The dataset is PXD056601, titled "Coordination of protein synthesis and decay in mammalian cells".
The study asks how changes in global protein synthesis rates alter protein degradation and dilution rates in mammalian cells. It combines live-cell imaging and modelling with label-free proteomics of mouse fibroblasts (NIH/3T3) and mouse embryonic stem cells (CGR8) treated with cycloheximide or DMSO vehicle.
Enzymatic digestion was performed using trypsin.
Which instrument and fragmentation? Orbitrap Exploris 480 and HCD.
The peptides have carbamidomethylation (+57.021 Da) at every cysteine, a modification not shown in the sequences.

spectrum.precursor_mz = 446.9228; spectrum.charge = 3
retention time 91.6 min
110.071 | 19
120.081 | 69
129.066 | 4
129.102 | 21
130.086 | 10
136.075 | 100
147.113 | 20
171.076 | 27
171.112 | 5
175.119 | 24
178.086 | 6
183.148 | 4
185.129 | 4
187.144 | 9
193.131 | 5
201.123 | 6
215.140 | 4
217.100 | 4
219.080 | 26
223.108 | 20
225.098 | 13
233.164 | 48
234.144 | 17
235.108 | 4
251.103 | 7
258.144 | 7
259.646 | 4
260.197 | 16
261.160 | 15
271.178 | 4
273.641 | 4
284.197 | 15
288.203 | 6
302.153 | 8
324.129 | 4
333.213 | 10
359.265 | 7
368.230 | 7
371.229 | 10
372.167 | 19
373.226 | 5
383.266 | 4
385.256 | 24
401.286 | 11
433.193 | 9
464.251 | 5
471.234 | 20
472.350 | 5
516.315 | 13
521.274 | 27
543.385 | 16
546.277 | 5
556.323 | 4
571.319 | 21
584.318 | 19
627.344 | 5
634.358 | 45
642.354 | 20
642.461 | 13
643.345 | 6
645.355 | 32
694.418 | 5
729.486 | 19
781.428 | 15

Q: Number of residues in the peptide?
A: The peptide has 12 residues.

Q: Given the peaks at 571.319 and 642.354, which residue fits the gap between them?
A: The gap comes to 71.035. The residue that fits is alanine (A), residue mass 71.037.

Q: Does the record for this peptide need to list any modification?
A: Negative.

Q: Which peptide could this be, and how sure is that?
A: SHFVLIAGEPLR
How sure: 99%

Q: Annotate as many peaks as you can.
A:
  120.081 imm F
  175.119 y1
  385.256 y3
  571.319 y5
  642.354 y6
  471.234 b4
  372.167 b3
  110.071 imm H
  584.318 b5
  225.098 b2
  368.230 y3-NH3
  288.203 y2
  193.131 y3(2+)
  271.178 y2-NH3
  556.323 a5